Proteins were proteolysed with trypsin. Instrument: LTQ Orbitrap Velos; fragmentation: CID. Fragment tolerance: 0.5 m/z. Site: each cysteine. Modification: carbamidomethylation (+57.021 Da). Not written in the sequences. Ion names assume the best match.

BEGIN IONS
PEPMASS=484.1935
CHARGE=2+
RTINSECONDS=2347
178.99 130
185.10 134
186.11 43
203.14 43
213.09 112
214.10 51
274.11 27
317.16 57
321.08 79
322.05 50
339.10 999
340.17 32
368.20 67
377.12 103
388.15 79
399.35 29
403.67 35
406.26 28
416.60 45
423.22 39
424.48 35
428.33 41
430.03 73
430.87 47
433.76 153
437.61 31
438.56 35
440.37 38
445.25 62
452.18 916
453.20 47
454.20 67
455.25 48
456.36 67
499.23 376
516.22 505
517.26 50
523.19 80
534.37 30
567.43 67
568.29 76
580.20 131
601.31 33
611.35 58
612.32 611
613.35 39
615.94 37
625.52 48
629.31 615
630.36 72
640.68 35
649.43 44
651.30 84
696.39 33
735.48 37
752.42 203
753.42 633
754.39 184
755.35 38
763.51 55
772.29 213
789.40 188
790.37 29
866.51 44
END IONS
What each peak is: [(178.99, "y1"), (339.10, "y2"), (452.18, "y3"), (523.19, "y4"), (580.20, "y5"), (651.30, "y6"), (203.14, "b2"), (317.16, "b3"), (388.15, "b4"), (445.25, "b5"), (516.22, "b6"), (629.31, "b7"), (789.40, "b8"), (321.08, "y2-H2O"), (185.10, "b2-H2O"), (499.23, "b6-NH3"), (611.35, "b7-H2O"), (612.32, "b7-NH3"), (772.29, "b8-NH3"), (601.31, "a7"), (453.20, "y3 isotope"), (517.26, "b6 isotope"), (613.35, "b7-NH3 isotope"), (630.36, "b7 isotope"), (790.37, "b8 isotope")]
Best match: MANAGAICC (almost certain)
Modified residues: only the fixed ones; Cleavages seen: 7 of 8; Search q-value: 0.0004; Precursor neutral mass: 966.372 Da; Order not fixed by the main ion series: M1-A2